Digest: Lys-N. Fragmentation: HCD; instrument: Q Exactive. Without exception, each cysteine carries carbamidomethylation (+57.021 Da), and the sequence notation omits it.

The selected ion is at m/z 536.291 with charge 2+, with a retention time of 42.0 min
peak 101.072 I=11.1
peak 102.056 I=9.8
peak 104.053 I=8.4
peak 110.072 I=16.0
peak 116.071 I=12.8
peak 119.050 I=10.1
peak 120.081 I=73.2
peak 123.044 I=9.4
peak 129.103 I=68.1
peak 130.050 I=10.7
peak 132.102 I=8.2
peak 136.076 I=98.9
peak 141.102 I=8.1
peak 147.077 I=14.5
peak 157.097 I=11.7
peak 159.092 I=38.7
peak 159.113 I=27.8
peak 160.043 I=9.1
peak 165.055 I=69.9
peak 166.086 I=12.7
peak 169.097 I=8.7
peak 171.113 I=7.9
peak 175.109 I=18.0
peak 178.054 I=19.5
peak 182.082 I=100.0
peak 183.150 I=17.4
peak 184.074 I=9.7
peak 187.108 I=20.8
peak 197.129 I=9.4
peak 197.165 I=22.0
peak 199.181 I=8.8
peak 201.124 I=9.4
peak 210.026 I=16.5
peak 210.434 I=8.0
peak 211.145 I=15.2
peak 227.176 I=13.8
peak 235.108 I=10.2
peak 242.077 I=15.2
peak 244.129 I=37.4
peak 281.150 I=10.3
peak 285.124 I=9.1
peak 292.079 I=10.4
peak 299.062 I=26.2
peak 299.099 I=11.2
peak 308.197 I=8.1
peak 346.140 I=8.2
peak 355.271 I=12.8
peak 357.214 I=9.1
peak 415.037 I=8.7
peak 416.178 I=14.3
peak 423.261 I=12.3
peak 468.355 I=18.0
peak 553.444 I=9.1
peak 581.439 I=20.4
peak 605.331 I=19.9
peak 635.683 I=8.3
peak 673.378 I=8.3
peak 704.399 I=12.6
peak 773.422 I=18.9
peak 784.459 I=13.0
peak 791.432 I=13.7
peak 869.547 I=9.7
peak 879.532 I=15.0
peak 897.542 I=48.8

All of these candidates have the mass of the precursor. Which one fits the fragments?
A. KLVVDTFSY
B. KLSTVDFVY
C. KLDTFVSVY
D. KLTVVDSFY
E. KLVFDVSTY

Best fit: C
Series b and y, matched ions: 2 for A, 3 for B, 6 for C, 2 for D and 1 for E.

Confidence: secure
Fragment matches:
m/z 182.082: y1
m/z 136.076: imm Y
m/z 120.081: imm F
m/z 605.331: b5
m/z 773.422: b7-H2O
m/z 791.432: b7
m/z 704.399: b6
m/z 281.150: y2
m/z 357.214: b3